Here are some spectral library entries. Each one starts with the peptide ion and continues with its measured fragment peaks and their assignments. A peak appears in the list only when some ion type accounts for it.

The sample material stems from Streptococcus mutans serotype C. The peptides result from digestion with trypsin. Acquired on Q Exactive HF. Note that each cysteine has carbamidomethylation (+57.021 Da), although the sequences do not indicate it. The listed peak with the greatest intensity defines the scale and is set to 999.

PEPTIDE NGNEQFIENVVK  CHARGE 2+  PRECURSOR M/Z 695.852
120.081 [54] immonium F
129.103 [250] y1-H2O
130.086 [238] y1-NH3
144.077 [136] a2
147.112 [427] y1
155.045 [157] b2-NH3
172.072 [568] b2
226.082 [79] internal NE-H2O
244.093 [202] internal NE
246.181 [455] y2
269.088 [408] b3-NH3
283.103 [67] internal GNE-H2O
286.115 [320] b3
301.114 [82] internal GNE
343.161 [215] internal ENV
345.249 [165] y3
357.173 [127] internal IEN
387.164 [75] a4
397.147 [85] b4-H2O
398.130 [204] b4-NH3
415.157 [310] b4
456.244 [139] internal IENV
459.292 [457] y4
504.245 [77] internal FIEN
526.192 [151] b5-NH3
570.324 [139] y5-H2O
588.334 [718] y5
701.420 [791] y6
848.485 [999] y7
976.544 [324] y8
1105.581 [198] y9
Confidence: high, 99%